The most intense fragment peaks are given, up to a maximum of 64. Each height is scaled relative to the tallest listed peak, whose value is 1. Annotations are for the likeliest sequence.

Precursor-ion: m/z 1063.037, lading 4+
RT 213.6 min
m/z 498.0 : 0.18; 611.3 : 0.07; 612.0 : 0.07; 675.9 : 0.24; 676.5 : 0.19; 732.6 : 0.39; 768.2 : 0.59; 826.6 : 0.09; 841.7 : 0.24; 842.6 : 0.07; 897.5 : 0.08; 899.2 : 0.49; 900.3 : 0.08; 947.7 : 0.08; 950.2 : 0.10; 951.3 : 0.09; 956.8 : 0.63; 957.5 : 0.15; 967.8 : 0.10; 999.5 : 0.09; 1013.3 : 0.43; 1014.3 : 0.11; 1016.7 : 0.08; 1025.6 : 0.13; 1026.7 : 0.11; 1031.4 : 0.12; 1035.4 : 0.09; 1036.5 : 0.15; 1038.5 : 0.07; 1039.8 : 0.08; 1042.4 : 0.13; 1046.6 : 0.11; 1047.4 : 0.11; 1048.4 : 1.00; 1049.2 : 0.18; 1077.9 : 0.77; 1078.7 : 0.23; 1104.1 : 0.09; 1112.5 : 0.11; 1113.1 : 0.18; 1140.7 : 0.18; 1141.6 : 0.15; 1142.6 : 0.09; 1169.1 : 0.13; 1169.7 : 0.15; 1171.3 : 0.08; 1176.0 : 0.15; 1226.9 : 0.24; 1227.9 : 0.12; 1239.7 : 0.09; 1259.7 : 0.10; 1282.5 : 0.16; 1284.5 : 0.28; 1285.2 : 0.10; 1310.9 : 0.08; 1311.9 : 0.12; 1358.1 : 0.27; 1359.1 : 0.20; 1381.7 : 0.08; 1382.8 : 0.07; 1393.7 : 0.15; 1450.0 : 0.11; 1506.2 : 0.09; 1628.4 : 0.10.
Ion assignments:
826.6 y7
897.5 y8
1025.6 y9
1140.7 y10
1239.7 y11
1310.9 y12
1381.7 y13
950.2 y18²⁺
999.5 y19²⁺
1048.4 y20²⁺
1112.5 y21²⁺
1169.1 y22²⁺
1226.9 y23²⁺
1284.5 y24²⁺
1358.1 y25²⁺
1450.0 y27²⁺
498.0 b4²⁺
675.9 b7²⁺
732.6 b8²⁺
768.2 b9²⁺
841.7 b10²⁺
956.8 b12²⁺
1013.3 b13²⁺
1077.9 b14²⁺
899.2 b11²⁺ or y17²⁺
1141.6 y10 iso1
1382.8 y13 iso1
Peptide call: [TMT6plex]-YK[TMT6plex]EDNIELAFDDLEPVTDDSVAAVDQASHQSLVR via the M+1 peak [likely, 75%]

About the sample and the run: Organism of origin: Rattus norvegicus. Experimental condition: strain: Han Wistar (RjHan:WI); time: 12 weeks on diet; diet: CDAA and CSAA animals mixed in one TMT plex. Digestion enzyme: trypsin. Mass spectrometer Orbitrap Fusion Lumos, fragmentation CID. Fragments were measured at unit resolution, so match them within 0.5 m/z.